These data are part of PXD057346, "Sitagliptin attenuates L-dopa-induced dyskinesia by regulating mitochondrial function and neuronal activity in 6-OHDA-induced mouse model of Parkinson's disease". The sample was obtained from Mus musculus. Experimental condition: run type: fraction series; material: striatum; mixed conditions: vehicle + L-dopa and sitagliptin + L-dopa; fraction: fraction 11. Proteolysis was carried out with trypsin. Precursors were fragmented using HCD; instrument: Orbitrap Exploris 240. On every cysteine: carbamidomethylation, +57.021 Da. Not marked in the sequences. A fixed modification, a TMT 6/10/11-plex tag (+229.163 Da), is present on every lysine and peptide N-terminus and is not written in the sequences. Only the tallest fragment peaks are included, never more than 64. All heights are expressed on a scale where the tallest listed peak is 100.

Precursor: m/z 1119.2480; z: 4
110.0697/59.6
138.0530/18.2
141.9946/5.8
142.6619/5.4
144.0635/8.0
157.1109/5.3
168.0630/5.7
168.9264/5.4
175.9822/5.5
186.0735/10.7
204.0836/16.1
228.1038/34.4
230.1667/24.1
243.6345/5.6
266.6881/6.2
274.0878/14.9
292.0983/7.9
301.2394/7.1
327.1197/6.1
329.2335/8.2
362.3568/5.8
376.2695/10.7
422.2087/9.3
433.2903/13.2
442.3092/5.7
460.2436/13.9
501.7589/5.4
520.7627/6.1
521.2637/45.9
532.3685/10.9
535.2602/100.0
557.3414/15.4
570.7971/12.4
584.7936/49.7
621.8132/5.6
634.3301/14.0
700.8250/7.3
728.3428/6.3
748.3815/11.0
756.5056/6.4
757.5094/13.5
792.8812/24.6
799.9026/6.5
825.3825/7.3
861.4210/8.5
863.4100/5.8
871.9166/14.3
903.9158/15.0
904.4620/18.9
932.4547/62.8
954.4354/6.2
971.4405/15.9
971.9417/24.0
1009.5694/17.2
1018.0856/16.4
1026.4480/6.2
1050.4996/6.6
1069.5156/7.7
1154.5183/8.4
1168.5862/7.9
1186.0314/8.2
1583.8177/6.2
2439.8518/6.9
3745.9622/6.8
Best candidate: VIDCSGAHVVLDDDTDVGYVEDGTPCGPSM[+15.9949]M[+15.9949]CLDRK
Estimated probability: 90%
PTMs: oxidation on M30 and oxidation on M31
Molecular formula: C179[13C]8H299N47[15N]2O67S5
Bonds covered: 13 of 35
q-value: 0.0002
Source protein: Disintegrin and metalloproteinase domain-containing protein 23 (Adam23, Q9R1V7)
Protein positions: 686-721
Taxon: Mus musculus
Order taken from the database: I2-D3, C4-G6, L11-D12, T15-D16, V17-C26, G27-D34
Fragment matches: 535.26 b8^2 | 932.45 b7 | 110.07 imm. H | 584.79 b9^2 | 230.17 intact tag | 971.94 b16^2+i | 904.46 a7 | 971.44 b16^2 | 557.34 b3 | 634.33 b10^2 | 748.38 b12^2 | 532.37 y2 | 376.27 y1 | 861.42 b6 | 329.23 b1 | 1168.59 b9 | 1069.52 b8 | 301.24 a1 | 728.34 y10^2 | 266.69 y2^2 | 863.41 b14^2